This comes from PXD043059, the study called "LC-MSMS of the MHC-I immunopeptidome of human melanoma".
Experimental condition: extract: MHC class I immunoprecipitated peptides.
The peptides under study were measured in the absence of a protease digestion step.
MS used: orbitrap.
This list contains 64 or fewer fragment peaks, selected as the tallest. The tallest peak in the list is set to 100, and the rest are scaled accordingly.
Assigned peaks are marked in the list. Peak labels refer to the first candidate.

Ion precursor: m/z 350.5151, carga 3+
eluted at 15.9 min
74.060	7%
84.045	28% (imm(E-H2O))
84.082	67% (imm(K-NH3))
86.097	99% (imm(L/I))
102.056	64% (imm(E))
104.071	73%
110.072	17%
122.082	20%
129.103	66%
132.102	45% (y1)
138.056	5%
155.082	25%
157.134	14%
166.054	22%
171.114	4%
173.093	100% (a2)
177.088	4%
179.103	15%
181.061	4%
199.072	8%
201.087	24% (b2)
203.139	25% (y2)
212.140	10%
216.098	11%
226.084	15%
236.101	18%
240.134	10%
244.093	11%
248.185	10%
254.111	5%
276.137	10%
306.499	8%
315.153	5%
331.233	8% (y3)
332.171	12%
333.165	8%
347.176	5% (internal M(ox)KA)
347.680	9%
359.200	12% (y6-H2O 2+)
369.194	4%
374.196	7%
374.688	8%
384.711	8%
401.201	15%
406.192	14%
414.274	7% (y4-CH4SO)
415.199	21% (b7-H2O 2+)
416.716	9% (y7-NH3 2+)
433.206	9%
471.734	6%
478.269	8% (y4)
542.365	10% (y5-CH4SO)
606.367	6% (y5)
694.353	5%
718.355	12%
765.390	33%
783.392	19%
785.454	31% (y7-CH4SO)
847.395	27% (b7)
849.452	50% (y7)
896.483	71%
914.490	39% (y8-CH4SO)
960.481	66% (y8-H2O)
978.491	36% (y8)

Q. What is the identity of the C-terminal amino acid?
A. Leucine or isoleucine [L/I].

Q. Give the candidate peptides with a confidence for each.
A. AENEKM(ox)KAI
Certainty: 99%
Lower-ranked matches: n/a

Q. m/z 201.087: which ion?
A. The ion b2 accounts for m/z 201.087: the first 2 residues (AE), charge 1+.

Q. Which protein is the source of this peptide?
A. Intraflagellar transport protein 20 homolog (IFT20, Q8IY31), residues 65 to 73.

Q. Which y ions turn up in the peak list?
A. y1, y2, y3, y4, y5, y7 and y8.